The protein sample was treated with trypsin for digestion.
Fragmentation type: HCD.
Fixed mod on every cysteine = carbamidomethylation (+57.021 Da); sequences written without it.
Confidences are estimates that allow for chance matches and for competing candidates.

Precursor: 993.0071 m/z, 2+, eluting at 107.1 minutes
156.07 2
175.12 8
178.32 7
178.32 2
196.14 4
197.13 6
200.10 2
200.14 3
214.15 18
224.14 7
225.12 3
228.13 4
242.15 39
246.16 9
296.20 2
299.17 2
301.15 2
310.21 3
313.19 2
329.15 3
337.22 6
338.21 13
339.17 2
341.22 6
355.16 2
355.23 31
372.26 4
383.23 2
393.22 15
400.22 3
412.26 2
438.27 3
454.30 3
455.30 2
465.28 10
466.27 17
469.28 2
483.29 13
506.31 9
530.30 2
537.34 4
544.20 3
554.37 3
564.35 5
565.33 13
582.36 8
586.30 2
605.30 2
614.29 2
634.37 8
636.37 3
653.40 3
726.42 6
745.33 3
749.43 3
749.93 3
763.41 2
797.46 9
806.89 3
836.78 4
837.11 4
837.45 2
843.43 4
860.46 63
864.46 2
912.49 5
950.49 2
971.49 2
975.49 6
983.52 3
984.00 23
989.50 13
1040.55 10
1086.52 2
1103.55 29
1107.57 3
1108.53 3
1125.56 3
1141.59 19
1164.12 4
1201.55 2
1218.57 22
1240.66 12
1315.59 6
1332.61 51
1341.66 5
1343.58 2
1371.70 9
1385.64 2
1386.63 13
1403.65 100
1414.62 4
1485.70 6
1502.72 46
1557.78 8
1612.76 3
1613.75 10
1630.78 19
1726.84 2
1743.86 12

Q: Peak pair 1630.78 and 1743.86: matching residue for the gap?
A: Peak-to-peak difference 113.08; matches leucine or isoleucine (L/I), residue mass 113.08.

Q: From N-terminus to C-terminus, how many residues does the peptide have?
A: Residue count: 17.

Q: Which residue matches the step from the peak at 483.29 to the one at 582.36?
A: The residue matching the gap of 99.07 is valine (V), residue mass 99.07.

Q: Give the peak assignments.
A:
175.12  y1 +R
246.16  y2 +A
393.22  y3 +F
506.31  y4 +L
634.37  y5 +Q
763.41  y6 +E
860.46  y7 +P
989.50  y8 +E
1103.55  y9 +N
1218.57  y10 +D
1332.61  y11 +N
1403.65  y12 +A
1502.72  y13 +V
1630.78  y14 +Q
1743.86  y15 +L
242.15  b2 +QL
355.23  b3 +L
483.29  b4 +Q
582.36  b5 +V
653.40  b6 +A
1125.56  b10
843.43  y7-NH3
971.49  y8-H2O
1086.52  y9-NH3
1201.55  y10-NH3
1315.59  y11-NH3
1385.64  y12-H2O
1386.63  y12-NH3
1485.70  y13-NH3
1612.76  y14-H2O
1613.75  y14-NH3
806.89  y14-H2O^2
1726.84  y15-NH3
224.14  b2-H2O
225.12  b2-NH3
337.22  b3-H2O
338.21  b3-NH3
465.28  b4-H2O
466.27  b4-NH3
564.35  b5-H2O
565.33  b5-NH3
636.37  b6-NH3
749.43  b7-H2O
864.46  b8-H2O
1108.53  b10-NH3
214.15  a2
455.30  a4
554.37  a5
984.00  p-H2O^2
200.14  int QV-CO
228.13  int QV
299.17  int QVA
341.22  int LQV
355.16  int PEQ
412.26  int LQVA
454.30  int LLQV

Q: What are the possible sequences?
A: QLLQVANDNEPEQLFAR (confident, 99%)
Further peaks fit a co-eluting peptide: VGDGVWMVTGADAPVGAQVR (2+), giving b4 329.15, y5 530.30, b6 614.29, y7 726.42, b7 745.33, y8 797.46, y9 912.49, y10 983.52, y11 1040.55, y12 1141.59, y13 1240.66, y14 1371.70, y15 1557.78